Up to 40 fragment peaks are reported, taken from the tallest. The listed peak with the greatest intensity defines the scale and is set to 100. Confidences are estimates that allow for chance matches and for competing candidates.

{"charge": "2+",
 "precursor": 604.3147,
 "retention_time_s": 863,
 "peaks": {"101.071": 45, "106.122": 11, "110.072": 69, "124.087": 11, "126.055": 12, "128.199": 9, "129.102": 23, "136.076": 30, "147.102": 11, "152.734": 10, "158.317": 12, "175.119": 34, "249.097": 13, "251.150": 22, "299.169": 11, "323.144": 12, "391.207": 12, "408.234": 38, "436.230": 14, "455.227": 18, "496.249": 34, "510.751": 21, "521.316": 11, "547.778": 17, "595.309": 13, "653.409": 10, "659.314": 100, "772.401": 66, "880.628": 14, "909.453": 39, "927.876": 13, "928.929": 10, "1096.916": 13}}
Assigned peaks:
175.119,y1 +R
496.249,y4 +GTY
659.314,y5 +Y
772.401,y6 +L
909.453,y7 +H
455.227,y7^2
547.778,y9^2 +GQ
299.169,b3 +LGQ
436.230,b4 +H
510.751,y8-NH3^2
408.234,a4
595.309,precursor-H2O^2
251.150,internal HL
323.144,internal GQH
101.071,Imm-Q
110.072,Imm-H
136.076,Imm-Y
Proposed sequence: LGQHLYGTYR
Est. probability: 99%
Formula: C55H82N16O15; Calculated mass: 1206.6146 Da; Error: +0.2 ppm; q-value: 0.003; Measured neutral mass: 1206.615 Da; Order taken from the database: G2-Q3, G7-Y9

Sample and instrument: Source organism: Homo sapiens. Experimental condition: strain: THP-1; treatment: pull-down with TFF2-3xFlag bait; extract: Flag co-immunoprecipitation, excised SDS-PAGE band. enzyme=trypsin. The measurements used Q Exactive HF as the mass spectrometer and HCD for fragmentation.